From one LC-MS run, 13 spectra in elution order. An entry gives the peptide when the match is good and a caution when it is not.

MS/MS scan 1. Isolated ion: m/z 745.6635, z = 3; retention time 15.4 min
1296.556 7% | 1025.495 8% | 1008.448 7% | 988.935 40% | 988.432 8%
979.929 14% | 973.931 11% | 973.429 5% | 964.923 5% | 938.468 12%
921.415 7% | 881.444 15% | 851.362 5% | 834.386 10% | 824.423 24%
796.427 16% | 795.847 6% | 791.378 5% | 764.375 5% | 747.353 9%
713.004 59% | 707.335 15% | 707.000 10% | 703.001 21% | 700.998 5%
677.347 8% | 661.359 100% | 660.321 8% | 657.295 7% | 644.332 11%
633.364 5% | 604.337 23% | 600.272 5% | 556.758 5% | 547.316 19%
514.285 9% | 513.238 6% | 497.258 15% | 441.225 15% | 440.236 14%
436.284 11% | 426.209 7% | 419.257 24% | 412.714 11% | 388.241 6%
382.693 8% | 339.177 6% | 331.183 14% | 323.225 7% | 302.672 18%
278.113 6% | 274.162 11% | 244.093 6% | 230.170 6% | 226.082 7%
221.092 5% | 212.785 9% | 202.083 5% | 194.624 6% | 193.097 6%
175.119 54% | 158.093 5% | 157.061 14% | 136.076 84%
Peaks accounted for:
175.119,y1 +R
388.241,y3 +GR
194.624,y3++
419.257,b1 +(tmtpro)-N
547.316,b2 +Q
604.337,b3 +G
661.359,b4 +G
824.423,b5 +Y
881.444,b6 +G
938.468,b7 +G
1025.495,b8 +S
158.093,y1-NH3
514.285,y5-H3PO4
677.347,y6-H3PO4
339.177,y6-H3PO4++
764.375,y7-H3PO4
382.693,y7-H3PO4++
426.209,y8-H3PO4++
513.238,y10-H3PO4++
556.758,y11-H3PO4++
600.272,y12-H3PO4++
657.295,y14-H3PO4++
795.847,y17-H3PO4++
644.332,b4-NH3
633.364,a4
796.427,a5
713.004,p-H3PO4+++
193.097,internal GY-CO
202.083,internal GGS
221.092,internal GY
278.113,internal GGY
136.076,Y immonium
Possible sequences:
1. (tmtpro)-NQGGYGGSSSSSSYGS(ph)GRR [98%]

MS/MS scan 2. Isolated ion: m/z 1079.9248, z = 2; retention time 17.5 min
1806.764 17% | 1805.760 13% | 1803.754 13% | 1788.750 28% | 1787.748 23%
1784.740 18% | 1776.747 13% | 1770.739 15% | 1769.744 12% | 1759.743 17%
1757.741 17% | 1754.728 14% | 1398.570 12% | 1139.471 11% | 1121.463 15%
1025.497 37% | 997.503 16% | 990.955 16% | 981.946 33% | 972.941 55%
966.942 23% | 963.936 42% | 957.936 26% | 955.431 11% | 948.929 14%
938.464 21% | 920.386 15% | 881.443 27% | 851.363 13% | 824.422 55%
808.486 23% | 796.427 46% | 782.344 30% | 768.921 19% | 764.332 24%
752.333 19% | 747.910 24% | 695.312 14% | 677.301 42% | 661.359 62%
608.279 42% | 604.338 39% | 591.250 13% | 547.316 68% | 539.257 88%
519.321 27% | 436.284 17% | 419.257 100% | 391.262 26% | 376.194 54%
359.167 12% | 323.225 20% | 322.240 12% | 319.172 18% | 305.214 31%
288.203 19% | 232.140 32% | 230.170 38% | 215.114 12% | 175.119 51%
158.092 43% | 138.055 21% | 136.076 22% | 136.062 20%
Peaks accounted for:
175.119,y1 +R
232.140,y2 +G
319.172,y3 +S
376.194,y4 +G
539.257,y5 +Y
419.257,b1 +(tmtpro)-N
547.316,b2 +Q
604.338,b3 +G
661.359,b4 +G
824.422,b5 +Y
881.443,b6 +G
938.464,b7 +G
1025.497,b8 +S
158.092,y1-NH3
215.114,y2-NH3
359.167,y4-NH3
608.279,y6-H3PO4
695.312,y7-H3PO4
782.344,y8-H3PO4
391.262,a1
519.321,a2
796.427,a5
997.503,a8
136.076,Y immonium
305.214,cleaved tag
Possible sequences:
1. (tmtpro)-NQGGYGGSSS(ph)SSS(ph)YGSGR [60%]
2. (tmtpro)-NQGGYGGSS(ph)SSSS(ph)YGSGR [15%]
3. (tmtpro)-NQGGYGGSSS(ph)SS(ph)SYGSGR [5%]
4. other [20%]

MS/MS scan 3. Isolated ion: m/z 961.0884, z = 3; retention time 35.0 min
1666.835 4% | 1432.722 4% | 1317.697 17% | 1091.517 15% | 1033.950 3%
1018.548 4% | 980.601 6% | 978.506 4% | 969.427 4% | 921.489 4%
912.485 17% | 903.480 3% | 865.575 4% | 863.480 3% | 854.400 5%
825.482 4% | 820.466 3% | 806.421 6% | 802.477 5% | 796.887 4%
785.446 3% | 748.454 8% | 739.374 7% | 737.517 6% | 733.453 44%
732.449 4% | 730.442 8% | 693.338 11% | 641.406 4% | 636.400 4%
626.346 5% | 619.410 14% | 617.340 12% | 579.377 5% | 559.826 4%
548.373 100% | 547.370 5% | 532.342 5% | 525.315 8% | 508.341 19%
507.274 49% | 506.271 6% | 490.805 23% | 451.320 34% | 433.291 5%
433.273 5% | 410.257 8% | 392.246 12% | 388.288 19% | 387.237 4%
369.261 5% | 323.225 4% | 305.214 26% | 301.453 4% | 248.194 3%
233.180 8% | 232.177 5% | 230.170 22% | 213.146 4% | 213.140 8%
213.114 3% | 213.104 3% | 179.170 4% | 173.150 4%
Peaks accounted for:
451.320,y1 +K(tmtpro)
548.373,y2 +P
619.410,y3 +A
748.454,y4 +E
863.480,y5 +D
978.506,y6 +D
737.517,b1 +(tmtpro)-K(tmtpro)
369.261,b1++
865.575,b2 +Q
433.291,b2++
730.442,y4-H2O
305.214,cleaved tag
Possible sequences:
1. (tmtpro)-K(tmtpro)QES(ph)S(ph)DDDDDDDEAPK(tmtpro) [99%]

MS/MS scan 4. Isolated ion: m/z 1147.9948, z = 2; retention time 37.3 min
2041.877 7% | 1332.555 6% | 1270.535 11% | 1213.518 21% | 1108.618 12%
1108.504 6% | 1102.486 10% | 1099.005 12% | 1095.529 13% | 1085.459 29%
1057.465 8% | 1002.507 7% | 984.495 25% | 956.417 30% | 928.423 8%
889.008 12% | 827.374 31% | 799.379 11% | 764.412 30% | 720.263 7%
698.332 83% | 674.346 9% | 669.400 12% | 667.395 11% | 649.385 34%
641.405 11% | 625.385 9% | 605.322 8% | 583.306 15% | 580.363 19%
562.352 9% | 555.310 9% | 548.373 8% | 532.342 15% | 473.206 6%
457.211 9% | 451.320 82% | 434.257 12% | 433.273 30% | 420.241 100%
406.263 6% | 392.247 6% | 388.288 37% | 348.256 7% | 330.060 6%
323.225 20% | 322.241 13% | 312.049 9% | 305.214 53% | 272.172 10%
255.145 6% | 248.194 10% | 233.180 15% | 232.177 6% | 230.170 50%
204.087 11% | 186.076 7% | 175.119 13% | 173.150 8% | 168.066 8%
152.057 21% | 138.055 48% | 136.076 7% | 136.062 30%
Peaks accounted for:
451.320,y1 +K(tmtpro)
580.363,y2 +E
420.241,b1 +(tmtpro)-D
583.306,b2 +Y
698.332,b3 +D
827.374,b4 +E
956.417,b5 +E
1085.459,b6 +E
1213.518,b7 +Q
1270.535,b8 +G
562.352,y2-H2O
649.385,y3-H3PO4
764.412,y4-H3PO4
984.495,y6-H3PO4
392.247,a1
555.310,a2
799.379,a4
928.423,a5
1057.465,a6
1099.005,p-H3PO4++
136.076,Y immonium
305.214,cleaved tag
Possible sequences:
1. (tmtpro)-DYDEEEQGYDS(ph)EK(tmtpro) [99%]

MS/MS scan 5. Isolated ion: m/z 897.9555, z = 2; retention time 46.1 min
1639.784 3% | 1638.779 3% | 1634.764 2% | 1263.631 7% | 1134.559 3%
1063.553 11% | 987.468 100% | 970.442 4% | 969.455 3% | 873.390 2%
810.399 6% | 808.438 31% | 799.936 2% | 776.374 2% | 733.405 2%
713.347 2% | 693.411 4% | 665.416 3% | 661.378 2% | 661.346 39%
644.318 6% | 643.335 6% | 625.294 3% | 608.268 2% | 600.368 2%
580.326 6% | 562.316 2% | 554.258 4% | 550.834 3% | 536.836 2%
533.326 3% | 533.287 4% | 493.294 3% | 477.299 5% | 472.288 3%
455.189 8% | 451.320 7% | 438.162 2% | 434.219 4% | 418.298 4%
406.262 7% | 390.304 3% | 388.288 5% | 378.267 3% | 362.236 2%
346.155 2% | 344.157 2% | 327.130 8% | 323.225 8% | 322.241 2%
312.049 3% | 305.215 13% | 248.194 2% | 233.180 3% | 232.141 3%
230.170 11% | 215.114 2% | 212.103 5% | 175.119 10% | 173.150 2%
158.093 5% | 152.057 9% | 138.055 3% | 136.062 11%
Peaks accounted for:
175.119,y1 +R
232.141,y2 +G
434.219,y4 +AM
533.287,y5 +V
661.346,y6 +Q
776.374,y7 +D
987.468,y9 +PN
406.262,b1 +(tmtpro)-T
493.294,b2 +S
580.326,b3 +S
693.411,b4 +L
808.438,b5 +D
1134.559,b8 +PND
158.093,y1-NH3
215.114,y2-NH3
346.155,y3-NH3
644.318,y6-NH3
873.390,y8-NH3
969.455,y9-H2O
970.442,y9-NH3
562.316,b3-H2O
378.267,a1
665.416,a4
212.103,internal PN
327.130,internal DPN
455.189,internal PNDQ
554.258,internal PNDQV
625.294,internal PNDQVA
305.215,cleaved tag
Possible sequences:
1. (tmtpro)-TSSLDPNDQVAMGR [99%]

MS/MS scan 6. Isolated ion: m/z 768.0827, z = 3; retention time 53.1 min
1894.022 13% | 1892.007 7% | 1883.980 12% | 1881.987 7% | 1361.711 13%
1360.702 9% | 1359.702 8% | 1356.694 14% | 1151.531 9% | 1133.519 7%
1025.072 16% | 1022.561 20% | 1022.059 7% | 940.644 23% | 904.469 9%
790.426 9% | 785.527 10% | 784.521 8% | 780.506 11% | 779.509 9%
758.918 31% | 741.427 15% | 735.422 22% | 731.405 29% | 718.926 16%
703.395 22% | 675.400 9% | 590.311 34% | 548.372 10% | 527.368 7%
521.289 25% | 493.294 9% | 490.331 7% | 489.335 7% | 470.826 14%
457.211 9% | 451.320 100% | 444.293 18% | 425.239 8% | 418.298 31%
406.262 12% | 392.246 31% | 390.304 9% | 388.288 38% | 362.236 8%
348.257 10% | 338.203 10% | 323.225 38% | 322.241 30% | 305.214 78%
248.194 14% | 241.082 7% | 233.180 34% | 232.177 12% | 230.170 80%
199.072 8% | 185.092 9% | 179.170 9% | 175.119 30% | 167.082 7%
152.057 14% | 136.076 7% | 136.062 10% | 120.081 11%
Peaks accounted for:
451.320,y1 +K(tmtpro)
940.644,y3 +GK(tmtpro)
470.826,y3++
527.368,y4++ +I
392.246,b1 +(tmtpro)-S
521.289,b2 +E
590.311,b3-H3PO4
703.395,b4-H3PO4
790.426,b5-H3PO4
904.469,b6-H3PO4
1151.531,b8-H3PO4
493.294,a2
735.422,p-H3PO4+++
305.214,cleaved tag
Possible sequences:
1. (tmtpro)-SES(ph)LSNC(cam)SIGK(tmtpro)K(tmtpro) [80%]
2. (tmtpro)-SESLS(ph)NC(cam)SIGK(tmtpro)K(tmtpro) [15%]

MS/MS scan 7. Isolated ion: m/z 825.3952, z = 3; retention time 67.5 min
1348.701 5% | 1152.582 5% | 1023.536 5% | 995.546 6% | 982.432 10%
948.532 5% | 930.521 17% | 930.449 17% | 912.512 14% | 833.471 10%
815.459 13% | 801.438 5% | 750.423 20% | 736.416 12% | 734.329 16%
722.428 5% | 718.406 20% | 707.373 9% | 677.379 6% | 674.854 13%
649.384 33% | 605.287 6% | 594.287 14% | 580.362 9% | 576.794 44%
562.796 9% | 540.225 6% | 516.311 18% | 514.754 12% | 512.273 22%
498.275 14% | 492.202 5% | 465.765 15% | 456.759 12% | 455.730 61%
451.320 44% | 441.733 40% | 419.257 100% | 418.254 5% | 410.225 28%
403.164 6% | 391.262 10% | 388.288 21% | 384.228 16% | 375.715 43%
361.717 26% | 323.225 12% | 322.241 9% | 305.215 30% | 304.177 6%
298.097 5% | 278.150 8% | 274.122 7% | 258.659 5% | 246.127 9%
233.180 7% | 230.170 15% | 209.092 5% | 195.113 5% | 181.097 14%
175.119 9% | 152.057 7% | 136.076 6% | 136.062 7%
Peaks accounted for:
451.320,y1 +K(tmtpro)
580.362,y2 +E
514.754,y6++
419.257,b1 +(tmtpro)-N
516.311,b2 +P
750.423,b4 +PH
375.715,b4++
455.730,b5++ +C(cam)
1023.536,b6 +L
512.273,b6++
1152.582,b7 +E
576.794,b7++
649.384,y3-H3PO4
736.416,y4-H3PO4
833.471,y5-H3PO4
930.521,y6-H3PO4
465.765,y6-H3PO4++
1348.701,b9-H3PO4
674.854,b9-H3PO4++
391.262,a1
722.428,a4
995.546,a6
195.113,internal PP
246.127,internal C(cam)L-CO
274.122,internal C(cam)L
298.097,internal HC(cam)
403.164,internal C(cam)LE
492.202,internal PPHC(cam)
540.225,internal HC(cam)LE
605.287,internal PPHC(cam)L
734.329,internal PPHC(cam)LE
305.215,cleaved tag
Possible sequences:
1. (tmtpro)-NPPHC(cam)LEIT(ph)PPSS(ph)EK(tmtpro) [75%]
2. (tmtpro)-NPPHC(cam)LEIT(ph)PPS(ph)SEK(tmtpro) [20%]

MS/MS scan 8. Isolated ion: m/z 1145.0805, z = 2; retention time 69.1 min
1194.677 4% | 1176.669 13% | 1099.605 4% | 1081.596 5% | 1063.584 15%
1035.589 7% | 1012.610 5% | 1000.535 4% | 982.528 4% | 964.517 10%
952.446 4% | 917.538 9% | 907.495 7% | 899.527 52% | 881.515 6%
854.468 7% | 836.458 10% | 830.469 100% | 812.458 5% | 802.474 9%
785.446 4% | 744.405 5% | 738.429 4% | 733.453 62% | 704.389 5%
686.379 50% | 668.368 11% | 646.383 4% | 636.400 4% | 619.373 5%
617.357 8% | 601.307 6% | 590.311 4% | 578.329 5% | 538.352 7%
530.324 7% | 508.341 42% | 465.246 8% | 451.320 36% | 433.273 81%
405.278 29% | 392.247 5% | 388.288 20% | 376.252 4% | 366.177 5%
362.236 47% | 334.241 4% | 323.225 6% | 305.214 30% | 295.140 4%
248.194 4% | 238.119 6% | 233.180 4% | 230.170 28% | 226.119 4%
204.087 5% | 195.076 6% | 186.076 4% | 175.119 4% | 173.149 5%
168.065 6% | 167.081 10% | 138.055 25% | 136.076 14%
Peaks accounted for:
451.320,y1 +K(tmtpro)
508.341,y2 +G
636.400,y3 +Q
733.453,y4 +P
362.236,b1 +(tmtpro)-G
433.273,b2 +A
530.324,b3 +P
617.357,b4 +S
952.446,b7 +S(ph)PA
619.373,y3-NH3
802.474,y5-H3PO4
899.527,y6-H3PO4
1012.610,y7-H3PO4
744.405,y12-H2O++
686.379,b5-H3PO4
854.468,b7-H3PO4
982.528,b9-H3PO4
1081.596,b10-H3PO4
1194.677,b11-H3PO4
334.241,a1
405.278,a2
226.119,internal PQ
305.214,cleaved tag
Possible sequences:
1. (tmtpro)-GAPSS(ph)PAAGVLPS(ph)PQGK(tmtpro) [98%]

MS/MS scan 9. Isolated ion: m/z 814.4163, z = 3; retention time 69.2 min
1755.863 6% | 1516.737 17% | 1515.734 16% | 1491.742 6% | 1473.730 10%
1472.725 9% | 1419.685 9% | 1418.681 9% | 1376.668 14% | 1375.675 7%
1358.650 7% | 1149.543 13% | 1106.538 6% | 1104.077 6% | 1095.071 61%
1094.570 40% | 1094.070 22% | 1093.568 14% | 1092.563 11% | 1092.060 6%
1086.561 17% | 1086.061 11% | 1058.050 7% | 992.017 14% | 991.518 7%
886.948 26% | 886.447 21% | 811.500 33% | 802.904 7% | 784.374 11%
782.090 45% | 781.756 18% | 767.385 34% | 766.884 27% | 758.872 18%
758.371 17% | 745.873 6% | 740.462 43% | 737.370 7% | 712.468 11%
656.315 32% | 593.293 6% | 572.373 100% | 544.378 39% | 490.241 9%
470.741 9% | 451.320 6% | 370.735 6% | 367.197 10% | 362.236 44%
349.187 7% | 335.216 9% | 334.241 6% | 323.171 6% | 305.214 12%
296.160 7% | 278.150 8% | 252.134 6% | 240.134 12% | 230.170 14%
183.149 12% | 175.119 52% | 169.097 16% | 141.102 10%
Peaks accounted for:
175.119,y1 +R
490.241,y3 +WE
362.236,b1 +(tmtpro)-G
572.373,b3 +PL
740.462,b5 +PA
811.500,b6 +A
656.315,y5-H3PO4
784.374,y6-H3PO4
470.741,y7-H3PO4++
766.884,y13-H3PO4++
886.447,y16-H3PO4++
991.518,y18-H3PO4++
334.241,a1
544.378,a3
712.468,a5
781.756,p-H3PO4+++
141.102,internal PA-CO
169.097,internal PA
240.134,internal PAA
278.150,internal PPT-H2O
296.160,internal PPT
367.197,internal APPT
593.293,internal PPTAPE
305.214,cleaved tag
767.385,y13-H3PO4++ iso1
782.090,p-H3PO4+++ iso1
886.948,y16-H3PO4++ iso1
992.017,y18-H3PO4++ iso1
Possible sequences:
1. (tmtpro)-GPLPAAPPTAPERQPS(ph)WER [99%]

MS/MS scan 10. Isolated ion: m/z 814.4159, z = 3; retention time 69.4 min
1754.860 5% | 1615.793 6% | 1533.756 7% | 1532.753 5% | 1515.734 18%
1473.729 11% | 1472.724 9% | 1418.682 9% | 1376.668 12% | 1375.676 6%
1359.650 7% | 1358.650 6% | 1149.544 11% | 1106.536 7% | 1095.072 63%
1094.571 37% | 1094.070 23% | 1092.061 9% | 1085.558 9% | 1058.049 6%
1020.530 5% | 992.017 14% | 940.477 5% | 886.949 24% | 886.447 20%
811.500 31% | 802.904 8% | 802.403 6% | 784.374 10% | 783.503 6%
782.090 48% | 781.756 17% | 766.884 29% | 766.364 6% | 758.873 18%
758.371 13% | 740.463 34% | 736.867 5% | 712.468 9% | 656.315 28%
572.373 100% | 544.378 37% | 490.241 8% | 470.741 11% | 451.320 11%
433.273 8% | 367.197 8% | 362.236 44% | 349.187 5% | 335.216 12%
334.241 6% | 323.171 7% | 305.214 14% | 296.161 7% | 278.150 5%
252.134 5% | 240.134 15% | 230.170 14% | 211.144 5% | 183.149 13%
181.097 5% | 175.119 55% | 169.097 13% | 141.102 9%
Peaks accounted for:
175.119,y1 +R
490.241,y3 +WE
362.236,b1 +(tmtpro)-G
572.373,b3 +PL
740.463,b5 +PA
811.500,b6 +A
656.315,y5-H3PO4
784.374,y6-H3PO4
940.477,y7-H3PO4
470.741,y7-H3PO4++
1532.753,y13-H3PO4
766.884,y13-H3PO4++
802.403,y14-H3PO4++
886.447,y16-H3PO4++
334.241,a1
544.378,a3
712.468,a5
783.503,a6
781.756,p-H3PO4+++
141.102,internal PA-CO
169.097,internal PA
183.149,internal PL-CO
211.144,internal PL
240.134,internal PAA
278.150,internal PPT-H2O
296.161,internal PPT
367.197,internal APPT
305.214,cleaved tag
802.904,y14-H3PO4++ iso1
886.949,y16-H3PO4++ iso1
1533.756,y13-H3PO4 iso1
Possible sequences:
1. (tmtpro)-GPLPAAPPTAPERQPS(ph)WER [99%]

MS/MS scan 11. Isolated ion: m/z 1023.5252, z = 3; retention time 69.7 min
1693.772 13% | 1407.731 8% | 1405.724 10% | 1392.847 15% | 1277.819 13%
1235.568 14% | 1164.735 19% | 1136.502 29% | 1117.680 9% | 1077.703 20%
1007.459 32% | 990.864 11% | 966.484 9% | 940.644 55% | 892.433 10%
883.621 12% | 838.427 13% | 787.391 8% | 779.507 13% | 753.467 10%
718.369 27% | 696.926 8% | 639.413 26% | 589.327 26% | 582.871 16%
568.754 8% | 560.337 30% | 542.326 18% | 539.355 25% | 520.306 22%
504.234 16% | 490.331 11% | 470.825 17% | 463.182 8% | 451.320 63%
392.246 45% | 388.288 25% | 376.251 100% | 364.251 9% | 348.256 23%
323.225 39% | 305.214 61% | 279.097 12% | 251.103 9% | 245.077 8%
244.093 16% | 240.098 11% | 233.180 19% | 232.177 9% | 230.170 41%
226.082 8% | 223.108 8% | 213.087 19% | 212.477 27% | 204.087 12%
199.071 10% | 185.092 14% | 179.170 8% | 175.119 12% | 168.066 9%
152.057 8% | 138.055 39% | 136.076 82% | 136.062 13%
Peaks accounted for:
451.320,y1 +K(tmtpro)
883.621,y2 +K(tmtpro)
940.644,y3 +G
470.825,y3++
1077.703,y4 +H
539.355,y4++
1164.735,y5 +S
582.871,y5++
1277.819,y6 +L
639.413,y6++
1392.847,y7 +D
696.926,y7++
753.467,y8++ +L
392.246,b1 +(tmtpro)-S
520.306,b2 +Q
589.327,b3-H3PO4
718.369,b4-H3PO4
892.433,b6-H3PO4
1007.459,b7-H3PO4
1136.502,b8-H3PO4
1235.568,b9-H3PO4
1693.772,b13-H3PO4
364.251,a1
990.864,p-H3PO4+++
305.214,cleaved tag
Possible sequences:
1. (tmtpro)-SQS(ph)ESSDEVTELDLSHGK(tmtpro)K(tmtpro) [75%]
2. (tmtpro)-SQSES(ph)SDEVTELDLSHGK(tmtpro)K(tmtpro) [15%]
3. (tmtpro)-SQSESS(ph)DEVTELDLSHGK(tmtpro)K(tmtpro) [10%]

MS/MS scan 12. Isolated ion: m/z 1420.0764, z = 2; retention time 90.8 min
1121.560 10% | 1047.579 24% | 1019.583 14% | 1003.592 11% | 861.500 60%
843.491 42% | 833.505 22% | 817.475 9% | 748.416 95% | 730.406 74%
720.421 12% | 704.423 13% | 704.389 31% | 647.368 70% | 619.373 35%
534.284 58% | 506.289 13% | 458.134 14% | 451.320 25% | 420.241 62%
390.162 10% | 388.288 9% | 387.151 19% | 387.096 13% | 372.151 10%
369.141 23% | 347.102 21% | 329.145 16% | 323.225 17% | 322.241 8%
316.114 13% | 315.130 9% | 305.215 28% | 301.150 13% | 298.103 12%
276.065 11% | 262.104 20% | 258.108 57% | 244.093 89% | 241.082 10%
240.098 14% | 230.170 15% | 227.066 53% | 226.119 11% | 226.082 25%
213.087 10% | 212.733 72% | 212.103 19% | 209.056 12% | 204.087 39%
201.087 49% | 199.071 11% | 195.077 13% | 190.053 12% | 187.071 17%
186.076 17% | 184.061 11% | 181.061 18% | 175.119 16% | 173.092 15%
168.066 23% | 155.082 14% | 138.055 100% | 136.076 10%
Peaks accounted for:
262.104,y2 +EN
390.162,y4 +GA
420.241,b1 +(tmtpro)-D
534.284,b2 +N
647.368,b3 +L
748.416,b4 +T
861.500,b5 +L
1047.579,b6 +W
244.093,y2-H2O
315.130,y3-H2O
316.114,y3-NH3
372.151,y4-H2O
730.406,b4-H2O
843.491,b5-H2O
506.289,a2
619.373,a3
720.421,a4
833.505,a5
1019.583,a6
173.092,internal AE-CO
187.071,internal GE
201.087,internal AE
240.098,internal AGE-H2O
258.108,internal AGE
276.065,internal C(cam)D
329.145,internal AAEG
347.102,internal C(cam)DA
387.151,internal AGEE
305.215,cleaved tag
Possible sequences:
1. (tmtpro)-DNLTLWT(ph)SDSAGEEC(cam)DAAEGAEN [50%]
2. (tmtpro)-DNLTLWTS(ph)DSAGEEC(cam)DAAEGAEN [20%]
3. (tmtpro)-DNLTLWTSDS(ph)AGEEC(cam)DAAEGAEN [15%]

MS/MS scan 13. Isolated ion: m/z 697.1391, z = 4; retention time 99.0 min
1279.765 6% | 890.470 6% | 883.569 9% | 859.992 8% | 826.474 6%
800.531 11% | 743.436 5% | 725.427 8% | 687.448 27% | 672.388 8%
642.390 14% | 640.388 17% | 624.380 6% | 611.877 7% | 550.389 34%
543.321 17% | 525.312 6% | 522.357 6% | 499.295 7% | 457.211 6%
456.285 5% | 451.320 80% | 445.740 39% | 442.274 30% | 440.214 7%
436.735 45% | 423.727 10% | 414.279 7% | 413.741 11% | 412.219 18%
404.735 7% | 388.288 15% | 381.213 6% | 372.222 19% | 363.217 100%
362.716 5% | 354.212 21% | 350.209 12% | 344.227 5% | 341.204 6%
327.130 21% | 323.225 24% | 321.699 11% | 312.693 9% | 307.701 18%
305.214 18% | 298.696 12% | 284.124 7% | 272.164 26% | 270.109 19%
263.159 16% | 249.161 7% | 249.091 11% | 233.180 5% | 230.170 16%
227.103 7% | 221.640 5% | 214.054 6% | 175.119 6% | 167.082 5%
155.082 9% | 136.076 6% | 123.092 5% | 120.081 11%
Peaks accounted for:
451.320,y1 +K(tmtpro)
550.389,y2 +V
687.448,y3 +H
344.227,y3++
800.531,y4 +L
672.388,y9++
442.274,b1 +(tmtpro)-H
221.640,b1++
543.321,b2 +T
272.164,b2++
642.390,b3 +V
321.699,b3++
743.436,b4 +T
372.222,b4++
890.470,b5 +M(ox)
445.740,b5++
883.569,y5-CH4SO
1279.765,y9-CH4SO
640.388,y9-CH4SO++
525.312,b2-H2O
263.159,b2-H2O++
624.380,b3-H2O
312.693,b3-H2O++
725.427,b4-H2O
363.217,b4-H2O++
826.474,b5-CH4SO
436.735,b5-H2O++
414.279,a1
155.082,internal PG
227.103,internal PE
249.091,internal TM(ox)
270.109,internal PGD
284.124,internal GPE
327.130,internal PGDG
440.214,internal PGDGI
305.214,cleaved tag
Possible sequences:
1. (tmtpro)-HTVTM(ox)IPGDGIGPELM(ox)LHVK(tmtpro) [99%]

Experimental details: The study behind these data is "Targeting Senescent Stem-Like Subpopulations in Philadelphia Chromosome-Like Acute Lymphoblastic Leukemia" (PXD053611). This one is from Mus musculus. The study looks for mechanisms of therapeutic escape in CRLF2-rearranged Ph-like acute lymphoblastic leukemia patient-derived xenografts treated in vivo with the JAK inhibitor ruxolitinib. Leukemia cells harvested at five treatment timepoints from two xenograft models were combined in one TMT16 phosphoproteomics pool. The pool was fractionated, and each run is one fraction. The sample: run type: fraction series; material: leukemia cells from xenograft; health: CRLF2-rearranged Ph-like B-cell acute lymphoblastic leukemia; treatment: ruxolitinib in vivo; extract: TiO2 phosphopeptide enrichment; mixed channels: ruxolitinib 0, 3, 7, 28, 56 days in two xenograft models; fraction: 16. Proteolytic enzyme: trypsin. The instrument in this experiment was Q Exactive HF; ions were fragmented by HCD.